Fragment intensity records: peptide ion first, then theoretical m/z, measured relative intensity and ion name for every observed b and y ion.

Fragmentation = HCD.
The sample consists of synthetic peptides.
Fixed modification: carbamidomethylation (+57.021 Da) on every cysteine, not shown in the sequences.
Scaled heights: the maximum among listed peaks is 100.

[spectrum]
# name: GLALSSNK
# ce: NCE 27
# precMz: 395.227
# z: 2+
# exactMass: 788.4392
# Product m/z, I(rel) [%], assignment
147.113, 6, y1
171.113, 53, b2
242.150, 27, b3
261.156, 10, y2
310.174, 2, y6++
348.188, 11, y3
435.220, 48, y4
548.304, 44, y5
619.341, 100, y6

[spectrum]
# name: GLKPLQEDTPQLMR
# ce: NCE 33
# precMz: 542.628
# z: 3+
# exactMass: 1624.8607
# Product m/z, I(rel) [%], assignment
171.113, 17, b2
175.119, 21, y1
299.208, 4, b3
306.159, 11, y2
319.205, 2, b6++
322.681, 54, y5++
373.205, 5, y6++
396.261, 1, b4
419.243, 22, y3
441.240, 3, b8++
491.764, 3, b9++
509.345, 12, b5
547.302, 24, y4
637.403, 9, b6
644.355, 100, y5
664.337, 4, y11++
728.385, 11, y12++
745.403, 19, y6
766.446, 3, b7
860.429, 11, y7
881.473, 14, b8
982.520, 4, b9
989.472, 11, y8
1117.531, 1, y9

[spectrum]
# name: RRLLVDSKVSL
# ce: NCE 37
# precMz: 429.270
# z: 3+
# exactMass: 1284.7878
# Product m/z, I(rel) [%], assignment
132.102, 17, y1
157.108, 3, b2++
219.134, 23, y2
270.192, 2, b4++
319.727, 4, b5++
377.240, 100, b6++
420.756, 12, b7++
484.804, 59, b8++
534.338, 2, b9++
638.446, 2, b5
753.473, 4, b6
840.505, 3, b7
968.600, 2, b8

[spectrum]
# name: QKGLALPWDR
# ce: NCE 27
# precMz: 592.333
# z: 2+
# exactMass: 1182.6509
# Product m/z, I(rel) [%], assignment
175.119, 13, y1
257.161, 3, b2
314.182, 3, b3
427.266, 3, b4
476.225, 3, y3
498.303, 3, b5
528.303, 15, y9++
573.278, 100, y4
611.388, 5, b6
686.362, 32, y5
757.399, 43, y6
870.483, 8, y7
927.505, 77, y8
1009.547, 2, b9

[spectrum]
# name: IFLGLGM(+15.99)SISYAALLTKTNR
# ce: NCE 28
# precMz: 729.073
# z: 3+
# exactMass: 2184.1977
# Product m/z, I(rel) [%], assignment
175.119, 4, y1
261.160, 75, b2
366.722, 2, y6++
374.244, 9, b3
390.210, 7, y3
431.265, 21, b4
458.782, 2, y8++
518.305, 6, y4
544.349, 4, b5
575.833, 3, y10++
619.352, 26, y5
675.891, 7, y12++
719.407, 26, y13++
732.436, 11, y6
792.924, 13, y14++
821.435, 91, y15++
845.520, 8, y7
877.977, 22, y16++
906.488, 100, y17++
916.557, 10, y8
963.030, 74, y18++
987.595, 10, y9
1036.564, 9, y19++
1150.658, 5, y10
1237.690, 16, y11
1340.692, 2, b13
1350.774, 3, y12
1437.806, 3, y13

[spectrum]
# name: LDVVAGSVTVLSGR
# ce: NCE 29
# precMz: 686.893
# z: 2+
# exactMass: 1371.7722
# Product m/z, I(rel) [%], assignment
175.119, 11, y1
229.118, 32, b2
232.140, 5, y2
319.172, 12, y3
328.187, 69, b3
427.255, 14, b4
432.257, 13, y4
498.292, 8, b5
523.304, 2, y11++
531.325, 8, y5
555.314, 2, b6
572.838, 2, y12++
632.373, 28, y6
642.346, 3, b7
731.441, 16, y7
741.414, 2, b8
818.473, 19, y8
875.495, 95, y9
941.530, 1, b10
946.532, 100, y10
1045.600, 34, y11
1144.668, 5, y12
1259.695, 5, y13

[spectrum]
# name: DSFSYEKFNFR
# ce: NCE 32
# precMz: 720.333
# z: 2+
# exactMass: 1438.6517
# Product m/z, I(rel) [%], assignment
175.119, 22, y1
203.066, 24, b2
322.187, 12, y2
350.135, 20, b3
356.200, 7, y5++
420.722, 4, y6++
436.230, 30, y3
437.167, 21, b4
502.253, 25, y7++
545.769, 56, y8++
583.299, 83, y4
600.230, 2, b5
619.304, 46, y9++
662.820, 43, y10++
711.394, 86, y5
729.273, 3, b6
840.436, 98, y6
1003.500, 84, y7
1090.532, 100, y8
1118.479, 1, b9
1237.600, 14, y9
1265.547, 1, b10

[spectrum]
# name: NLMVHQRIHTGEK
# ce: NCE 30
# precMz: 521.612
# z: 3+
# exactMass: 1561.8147
# Product m/z, I(rel) [%], assignment
147.113, 6, y1
228.134, 15, b2
276.155, 1, y2
333.177, 4, y3
359.175, 6, b3
420.738, 2, y7++
434.225, 6, y4
440.235, 1, b7++
458.243, 1, b4
484.767, 6, y8++
553.297, 28, y9++
571.283, 3, y5
595.302, 7, b5
602.831, 36, y10++
668.351, 100, y11++
684.367, 1, y6
708.862, 3, b12++
724.893, 9, y12++
840.469, 1, y7
968.527, 3, y8

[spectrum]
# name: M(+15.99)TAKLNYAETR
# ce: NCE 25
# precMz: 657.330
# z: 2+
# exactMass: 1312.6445
# Product m/z, I(rel) [%], assignment
249.090, 100, b2
276.167, 100, y2
753.353, 100, y6
866.437, 100, y7
994.532, 50, y8

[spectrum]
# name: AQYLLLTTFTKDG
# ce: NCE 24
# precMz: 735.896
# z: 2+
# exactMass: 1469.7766
# Product m/z, I(rel) [%], assignment
200.103, 100, b2
319.161, 19, y3
363.166, 58, b3
420.209, 20, y4
476.250, 49, b4
567.277, 18, y5
589.334, 46, b5
668.325, 31, y6
698.380, 17, b12++
702.419, 23, b6
769.373, 63, y7
882.457, 66, y8
995.541, 58, y9
1108.625, 48, y10
1271.688, 78, y11